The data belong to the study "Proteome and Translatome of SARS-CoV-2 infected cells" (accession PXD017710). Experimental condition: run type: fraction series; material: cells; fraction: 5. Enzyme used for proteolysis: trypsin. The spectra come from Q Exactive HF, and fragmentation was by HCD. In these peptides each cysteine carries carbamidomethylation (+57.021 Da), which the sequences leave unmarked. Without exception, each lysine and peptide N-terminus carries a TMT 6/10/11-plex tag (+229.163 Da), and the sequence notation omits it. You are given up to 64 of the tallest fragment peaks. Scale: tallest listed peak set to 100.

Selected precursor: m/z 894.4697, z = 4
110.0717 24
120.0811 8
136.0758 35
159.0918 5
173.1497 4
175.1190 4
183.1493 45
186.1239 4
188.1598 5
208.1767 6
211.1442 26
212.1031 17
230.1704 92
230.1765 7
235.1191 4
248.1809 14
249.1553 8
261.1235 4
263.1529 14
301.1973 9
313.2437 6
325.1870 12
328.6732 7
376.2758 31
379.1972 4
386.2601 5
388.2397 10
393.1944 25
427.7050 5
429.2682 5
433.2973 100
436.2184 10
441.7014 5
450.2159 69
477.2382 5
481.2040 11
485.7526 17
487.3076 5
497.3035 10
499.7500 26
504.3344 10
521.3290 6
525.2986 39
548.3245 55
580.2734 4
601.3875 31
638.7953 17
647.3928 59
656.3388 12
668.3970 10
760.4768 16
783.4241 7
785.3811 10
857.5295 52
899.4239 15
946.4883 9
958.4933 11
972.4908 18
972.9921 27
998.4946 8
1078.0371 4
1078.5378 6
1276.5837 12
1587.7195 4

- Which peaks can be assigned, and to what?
  376.2758 y1 +K | 433.2973 y2 +G | 548.3245 y3 +D | 647.3928 y4 +V | 760.4768 y5 +I | 857.5295 y6 +P | 429.2682 y6++ | 388.2397 b2 +GT | 525.2986 b3 +H | 263.1529 b3++ | 656.3388 b4 +M | 328.6732 b4++ | 785.3811 b5 +E | 393.1944 b5++ | 899.4239 b6 +N | 450.2159 b6++ | 998.4946 b7 +V | 499.7500 b7++ | 1276.5837 b9 +YD | 638.7953 b9++ | 972.4908 b12++ +FYK | 1078.0371 b14++ +PN | 441.7014 b6-NH3++ | 497.3035 a3 | 183.1493 internal PI-CO | 211.1442 internal PI | 212.1031 internal PN | 261.1235 internal YP | 325.1870 internal PNL | 521.3290 internal YK | 668.3970 internal FYK | 783.4241 internal DFYK | 110.0717 H immonium | 120.0811 F immonium | 136.0758 Y immonium | 230.1704 whole tag | 972.9921 b12++ isotope | 1078.5378 b14++ isotope

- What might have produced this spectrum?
  GTHMENVYDFYKPNLASEYPIVDGK
Probability correct: 0.99
Could also be: nothing close